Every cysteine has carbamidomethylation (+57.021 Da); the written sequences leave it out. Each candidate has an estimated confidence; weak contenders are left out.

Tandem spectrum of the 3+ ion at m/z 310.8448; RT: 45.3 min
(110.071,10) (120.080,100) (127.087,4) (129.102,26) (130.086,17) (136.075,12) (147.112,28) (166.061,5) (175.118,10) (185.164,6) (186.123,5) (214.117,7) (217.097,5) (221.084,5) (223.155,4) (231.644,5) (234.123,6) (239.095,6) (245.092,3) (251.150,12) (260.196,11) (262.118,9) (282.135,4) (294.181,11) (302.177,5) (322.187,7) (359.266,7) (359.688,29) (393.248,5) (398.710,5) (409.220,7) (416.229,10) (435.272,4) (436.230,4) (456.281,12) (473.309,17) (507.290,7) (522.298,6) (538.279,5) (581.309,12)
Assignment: VLHGMVFK (0.99)
Theoretical neutral mass: 929.5157 Da; Matched intensity: 61%; Neutral mass: 929.513 Da; Cleavage: one end was not made by the enzyme
Peak labels: immonium H at 110.07, immonium F at 120.08, y1-H2O at 129.10, y1-NH3 at 130.09, y1 at 147.11, a2 at 185.16, int LH-CO at 223.16, int LH at 251.15, y2 at 294.18, y6^2 at 359.69, y3 at 393.25, y7^2 at 416.23, b5 at 538.28, y5 at 581.31

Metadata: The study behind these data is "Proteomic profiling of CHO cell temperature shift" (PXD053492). Organism(s): Cricetulus griseus. The sample: strain: CHO-K1 (monoclonal antibody producing); material: cells; medium: SFM-II; treatment: temperature shift to 31 °C. Protein cleavage by trypsin. Data were collected with HCD fragmentation on Orbitrap Eclipse.